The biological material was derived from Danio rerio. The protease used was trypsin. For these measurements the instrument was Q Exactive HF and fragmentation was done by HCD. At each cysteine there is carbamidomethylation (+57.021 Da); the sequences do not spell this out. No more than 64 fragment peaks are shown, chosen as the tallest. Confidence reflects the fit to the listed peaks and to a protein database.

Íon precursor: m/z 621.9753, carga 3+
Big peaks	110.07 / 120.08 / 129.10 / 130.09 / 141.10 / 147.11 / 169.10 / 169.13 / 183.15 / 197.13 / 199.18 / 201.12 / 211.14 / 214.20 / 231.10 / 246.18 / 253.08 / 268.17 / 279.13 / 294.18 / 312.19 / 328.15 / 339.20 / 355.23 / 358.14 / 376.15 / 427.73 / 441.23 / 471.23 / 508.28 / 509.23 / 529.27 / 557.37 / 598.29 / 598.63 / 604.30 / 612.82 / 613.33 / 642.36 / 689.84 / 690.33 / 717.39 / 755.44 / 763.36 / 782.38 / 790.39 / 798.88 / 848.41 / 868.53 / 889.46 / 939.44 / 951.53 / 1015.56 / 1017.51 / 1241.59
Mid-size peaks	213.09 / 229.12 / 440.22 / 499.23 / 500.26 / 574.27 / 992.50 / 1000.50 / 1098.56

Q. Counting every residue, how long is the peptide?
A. The peptide is 18 residues long.

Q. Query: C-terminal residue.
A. Lysine, i.e. K.

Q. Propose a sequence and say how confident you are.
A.
- APVAFHGGSDAHCPLTVK - confident, 99%

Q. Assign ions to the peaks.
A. Imm-H (110.07) | Imm-F (120.08) | y1-H2O (129.10) | y1-NH3 (130.09) | a2 (141.10) | y1 (147.11) | b2 (169.10) | y2 (246.18) | b3 (268.17) | int PLT-H2O (294.18) | int PLT (312.19) | b4 (339.20) | y7++ (427.73) | y5 (557.37) | b12++ (574.27) | y13++ (689.84) | y6 (717.39) | y14++ (763.36) | y15++ (798.88) | y16++ (848.41) | b10 (939.44) | y12 (1241.59)

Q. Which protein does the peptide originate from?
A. Transthyretin (ttr, B8JLL8), residues 20 to 37.

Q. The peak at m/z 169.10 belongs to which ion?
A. The peak at m/z 169.10 is the ion b2, which here means the first 2 residues (AP), charge 1+.